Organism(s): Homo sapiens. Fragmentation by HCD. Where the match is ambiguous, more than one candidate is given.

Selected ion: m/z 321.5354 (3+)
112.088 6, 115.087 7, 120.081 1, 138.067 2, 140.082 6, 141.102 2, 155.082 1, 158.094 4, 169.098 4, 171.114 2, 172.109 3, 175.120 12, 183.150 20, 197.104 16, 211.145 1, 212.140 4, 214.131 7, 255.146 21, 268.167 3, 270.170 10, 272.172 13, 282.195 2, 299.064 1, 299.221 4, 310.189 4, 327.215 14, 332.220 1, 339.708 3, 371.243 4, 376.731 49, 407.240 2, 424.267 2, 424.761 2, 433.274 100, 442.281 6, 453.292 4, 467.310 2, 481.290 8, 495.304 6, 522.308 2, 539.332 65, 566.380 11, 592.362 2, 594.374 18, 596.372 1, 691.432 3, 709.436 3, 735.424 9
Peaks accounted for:
ion	m/z
y1 +R	175.12
y2 +P	272.17
y3 +V	371.24
y4 +A	442.28
y5 +P	539.33
y5++	270.17
y7++ +GR	376.73
y8++ +L	433.27
b2 +PL	211.15
b3 +G	268.17
b4 +R	424.27
b6 +PA	592.36
b7 +V	691.43
y1-NH3	158.09
y2-NH3	255.15
y5-NH3	522.31
y6-NH3++	339.71
y7-NH3	735.42
y8-NH3++	424.76
b4-NH3	407.24
a2	183.15
PA-CO internal	141.10
PA internal	169.10
LG internal	171.11
GR internal	214.13
LGR internal	327.22
imm R-NH3	112.09
Ranking:
  PLGRPAVPR (confidence 0.99)
Formula: C43H75N15O10
Theoretical neutral mass: 961.5821 Da
Backbone bonds with an ion: 8 of 8
From protein: Palmitoyltransferase ZDHHC5 (ZDHHC5, Q9C0B5)
Observed mass: 961.584 Da